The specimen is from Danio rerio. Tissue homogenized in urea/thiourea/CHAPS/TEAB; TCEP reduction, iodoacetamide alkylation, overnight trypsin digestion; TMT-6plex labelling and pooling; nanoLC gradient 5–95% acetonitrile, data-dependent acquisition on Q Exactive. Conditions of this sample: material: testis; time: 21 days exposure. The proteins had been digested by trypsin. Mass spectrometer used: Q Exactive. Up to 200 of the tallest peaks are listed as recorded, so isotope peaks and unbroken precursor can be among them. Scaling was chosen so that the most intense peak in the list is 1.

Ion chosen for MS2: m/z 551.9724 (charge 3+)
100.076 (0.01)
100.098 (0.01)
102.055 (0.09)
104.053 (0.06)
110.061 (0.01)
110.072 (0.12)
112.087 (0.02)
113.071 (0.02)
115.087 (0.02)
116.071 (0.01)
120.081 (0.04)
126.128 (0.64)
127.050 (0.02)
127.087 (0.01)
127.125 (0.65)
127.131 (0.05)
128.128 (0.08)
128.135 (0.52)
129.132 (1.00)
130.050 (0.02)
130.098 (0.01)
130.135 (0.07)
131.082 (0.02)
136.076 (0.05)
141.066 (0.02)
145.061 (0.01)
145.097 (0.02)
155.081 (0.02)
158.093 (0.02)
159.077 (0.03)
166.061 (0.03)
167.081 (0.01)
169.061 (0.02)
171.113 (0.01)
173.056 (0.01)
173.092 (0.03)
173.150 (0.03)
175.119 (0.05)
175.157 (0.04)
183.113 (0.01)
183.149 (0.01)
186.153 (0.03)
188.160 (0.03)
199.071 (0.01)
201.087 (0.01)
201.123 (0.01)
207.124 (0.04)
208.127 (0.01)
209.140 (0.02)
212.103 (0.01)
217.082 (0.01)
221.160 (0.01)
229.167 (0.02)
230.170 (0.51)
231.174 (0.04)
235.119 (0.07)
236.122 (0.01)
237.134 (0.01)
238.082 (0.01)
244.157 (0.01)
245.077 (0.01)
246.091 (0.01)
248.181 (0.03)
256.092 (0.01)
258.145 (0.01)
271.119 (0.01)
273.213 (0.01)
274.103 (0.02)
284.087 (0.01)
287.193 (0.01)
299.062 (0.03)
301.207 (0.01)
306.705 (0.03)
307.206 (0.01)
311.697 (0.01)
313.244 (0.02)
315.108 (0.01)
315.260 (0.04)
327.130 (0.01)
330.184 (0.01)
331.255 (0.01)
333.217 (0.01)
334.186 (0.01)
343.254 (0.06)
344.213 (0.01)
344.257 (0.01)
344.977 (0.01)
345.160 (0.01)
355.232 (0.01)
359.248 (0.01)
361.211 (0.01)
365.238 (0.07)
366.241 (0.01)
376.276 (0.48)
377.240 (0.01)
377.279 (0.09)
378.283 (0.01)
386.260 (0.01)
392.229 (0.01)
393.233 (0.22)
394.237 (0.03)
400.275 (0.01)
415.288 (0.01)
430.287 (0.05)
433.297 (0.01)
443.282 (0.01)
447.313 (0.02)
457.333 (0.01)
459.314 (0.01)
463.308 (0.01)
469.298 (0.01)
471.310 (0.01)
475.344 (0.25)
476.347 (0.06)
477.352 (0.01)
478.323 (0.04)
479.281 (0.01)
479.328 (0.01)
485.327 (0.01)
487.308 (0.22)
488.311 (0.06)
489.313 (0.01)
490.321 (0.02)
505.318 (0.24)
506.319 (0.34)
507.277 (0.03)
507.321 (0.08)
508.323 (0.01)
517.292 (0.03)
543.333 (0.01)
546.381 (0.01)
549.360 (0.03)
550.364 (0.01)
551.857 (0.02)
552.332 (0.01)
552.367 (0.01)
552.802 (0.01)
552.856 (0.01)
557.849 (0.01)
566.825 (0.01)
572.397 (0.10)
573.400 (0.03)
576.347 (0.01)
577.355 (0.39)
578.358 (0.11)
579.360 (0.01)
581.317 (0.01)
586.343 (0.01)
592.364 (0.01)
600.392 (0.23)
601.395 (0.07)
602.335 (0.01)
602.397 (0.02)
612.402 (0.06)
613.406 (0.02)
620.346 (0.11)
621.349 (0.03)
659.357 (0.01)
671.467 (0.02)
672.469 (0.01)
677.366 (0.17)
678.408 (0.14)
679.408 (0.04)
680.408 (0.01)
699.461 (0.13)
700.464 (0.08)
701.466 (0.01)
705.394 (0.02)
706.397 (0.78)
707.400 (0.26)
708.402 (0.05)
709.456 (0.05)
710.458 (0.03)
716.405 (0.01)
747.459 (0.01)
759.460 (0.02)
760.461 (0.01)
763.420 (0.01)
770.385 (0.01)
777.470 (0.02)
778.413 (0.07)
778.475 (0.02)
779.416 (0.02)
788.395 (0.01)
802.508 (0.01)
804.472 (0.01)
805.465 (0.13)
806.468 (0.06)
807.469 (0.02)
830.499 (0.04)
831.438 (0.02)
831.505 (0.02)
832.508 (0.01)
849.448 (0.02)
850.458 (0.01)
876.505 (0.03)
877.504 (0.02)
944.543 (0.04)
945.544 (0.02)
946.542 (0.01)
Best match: [+229.1629]-YLAEVATGDEK[+229.1629]
Match confidence: confident, 99%
PTMs: a TMT 6/10/11-plex tag on the N-terminus and a TMT 6/10/11-plex tag on K11; Chemical formula: C68[13C]8H122N14[15N]2O24; Theoretical neutral mass: 1652.9027 Da; Matched intensity: 73%; From protein: 14-3-3 protein zeta/delta (ywhaz, B8JLJ3); Position in protein: 127-137; Species: Danio rerio; Observed mass: 1652.895 Da; Residues the ladder does not order: none
Interpreted peaks: 376.28 = y1; 505.32 = y2; 620.35 = y3; 677.37 = y4; 778.41 = y5; 849.45 = y6; 393.23 = b1; 506.32 = b2; 577.36 = b3; 706.40 = b4; 805.47 = b5; 876.51 = b6; 359.25 = y1-NH3; 487.31 = y2-H2O; 244.16 = y2-H2O^2; 602.34 = y3-H2O; 659.36 = y4-H2O; 330.18 = y4-H2O^2; 831.44 = y6-H2O; 365.24 = a1; 478.32 = a2; 549.36 = a3; 777.47 = a5; 131.08 = TG-CO internal; 141.07 = TG-H2O internal; 145.06 = GD-CO internal; 145.10 = AT-CO internal; 155.08 = AT-H2O internal; 159.08 = TG internal; 171.11 = VA internal; 173.06 = GD internal; 173.09 = AT internal; 201.09 = AE internal; 217.08 = DE-CO internal; 245.08 = DE internal; 256.09 = TGD-H2O internal; 274.10 = TGD internal; 102.06 = imm. E; 136.08 = imm. Y; 230.17 = tag ion; 126.13 = reporter; 127.13 = reporter; 127.13 = reporter; 128.13 = reporter; 128.14 = reporter; 129.13 = reporter; 130.14 = reporter; 231.17 = tag ion isotope; 366.24 = a1 isotope; 377.28 = y1 isotope; 378.28 = y1 2nd isotope; 394.24 = b1 isotope; 479.33 = a2 isotope; 488.31 = y2-H2O isotope; 489.31 = y2-H2O 2nd isotope; 507.32 = b2 isotope; 508.32 = b2 2nd isotope; 550.36 = a3 isotope; 578.36 = b3 isotope; 579.36 = b3 2nd isotope; 621.35 = y3 isotope; 707.40 = b4 isotope; 708.40 = b4 2nd isotope; 778.48 = a5 isotope; 779.42 = y5 isotope; 806.47 = b5 isotope; 807.47 = b5 2nd isotope; 850.46 = y6 isotope; 877.50 = b6 isotope